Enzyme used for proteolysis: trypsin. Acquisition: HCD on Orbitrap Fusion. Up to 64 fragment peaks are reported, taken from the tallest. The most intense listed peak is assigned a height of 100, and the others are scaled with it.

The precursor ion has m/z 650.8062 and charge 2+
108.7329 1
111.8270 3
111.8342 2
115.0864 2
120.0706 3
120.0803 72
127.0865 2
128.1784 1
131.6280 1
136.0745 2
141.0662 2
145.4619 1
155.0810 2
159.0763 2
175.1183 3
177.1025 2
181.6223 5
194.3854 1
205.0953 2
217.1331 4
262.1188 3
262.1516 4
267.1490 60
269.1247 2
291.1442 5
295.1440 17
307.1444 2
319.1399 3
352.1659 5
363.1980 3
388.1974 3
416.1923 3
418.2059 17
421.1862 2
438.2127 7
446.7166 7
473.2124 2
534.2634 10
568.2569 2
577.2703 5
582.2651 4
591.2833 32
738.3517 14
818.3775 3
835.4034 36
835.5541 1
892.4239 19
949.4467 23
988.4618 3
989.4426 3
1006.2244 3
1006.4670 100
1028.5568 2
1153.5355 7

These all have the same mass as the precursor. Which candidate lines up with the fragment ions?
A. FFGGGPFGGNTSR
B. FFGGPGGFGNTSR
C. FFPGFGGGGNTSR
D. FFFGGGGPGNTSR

Answer: A (FFGGGPFGGNTSR).

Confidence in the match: 0.99
Peaks accounted for: 120.0803 immonium F | 127.0865 int(GP-CO) | 155.0810 int(GP) | 175.1183 y1 | 177.1025 int(FG-CO) | 205.0953 int(FG) | 262.1188 int(FGG) | 262.1516 y2 | 267.1490 a2 | 269.1247 int(GGGP) | 295.1440 b2 | 319.1399 int(FGGG) | 352.1659 b3 | 363.1980 y3 | 418.2059 y8++ | 446.7166 y9++ | 473.2124 int(PFGGN) | 534.2634 y5 | 577.2703 y12++ | 591.2833 y6 | 738.3517 y7 | 818.3775 y8-NH3 | 835.4034 y8 | 892.4239 y9 | 949.4467 y10 | 988.4618 y11-H2O | 989.4426 y11-NH3 | 1006.4670 y11 | 1153.5355 y12